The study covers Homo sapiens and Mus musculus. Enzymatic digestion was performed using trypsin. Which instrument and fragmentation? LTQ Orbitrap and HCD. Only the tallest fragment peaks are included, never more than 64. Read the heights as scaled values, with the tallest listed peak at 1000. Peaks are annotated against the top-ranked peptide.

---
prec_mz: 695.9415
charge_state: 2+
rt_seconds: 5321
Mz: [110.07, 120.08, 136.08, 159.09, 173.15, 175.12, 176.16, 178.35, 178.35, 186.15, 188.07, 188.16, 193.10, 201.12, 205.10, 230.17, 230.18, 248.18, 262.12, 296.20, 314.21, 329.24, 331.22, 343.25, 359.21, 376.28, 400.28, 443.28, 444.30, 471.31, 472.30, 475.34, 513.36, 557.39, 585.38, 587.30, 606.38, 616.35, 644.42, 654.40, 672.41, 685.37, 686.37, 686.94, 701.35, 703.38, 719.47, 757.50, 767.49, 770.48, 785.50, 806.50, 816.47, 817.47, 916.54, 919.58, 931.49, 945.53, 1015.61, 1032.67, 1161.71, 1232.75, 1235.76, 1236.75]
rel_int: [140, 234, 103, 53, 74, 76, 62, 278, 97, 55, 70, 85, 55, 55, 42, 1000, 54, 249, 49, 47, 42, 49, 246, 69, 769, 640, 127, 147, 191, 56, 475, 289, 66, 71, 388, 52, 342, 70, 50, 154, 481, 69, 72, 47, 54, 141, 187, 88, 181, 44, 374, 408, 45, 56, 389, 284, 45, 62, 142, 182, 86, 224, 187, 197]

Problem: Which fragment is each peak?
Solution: y(1) (376.28) | y(2) (475.34) | y(3) (606.38) | y(4) (719.47) | y(5) (806.50) | y(6) (919.58) | y(7) (1032.67) | b(1) (359.21) | b(2) (472.30) | b(3) (585.38) | b(4) (672.41) | b(5) (785.50) | b(6) (916.54) | b(7) (1015.61) | b(4)-H2O (654.40) | b(5)-H2O (767.49) | a(1) (331.22) | a(2) (444.30) | a(3) (557.39) | a(4) (644.42) | a(5) (757.50) | precursor-H2O++ (686.94) | internal LS (201.12) | internal ILS-H2O (296.20) | internal ILS (314.21) | intact tag (230.17)

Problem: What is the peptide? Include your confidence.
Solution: (tmt)-EILSLMVK(tmt)
Chance of being right: 0.99
Alternatives: none

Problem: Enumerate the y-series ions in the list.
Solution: y1, y2, y3, y4, y5, y6 and y7.

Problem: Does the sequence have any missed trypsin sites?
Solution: No missed cleavages.

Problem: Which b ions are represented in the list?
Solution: b1, b2, b3, b4, b5, b6 and b7.

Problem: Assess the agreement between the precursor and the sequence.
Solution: Taking 695.9408 as the calculated m/z, the error equals +1.0 ppm.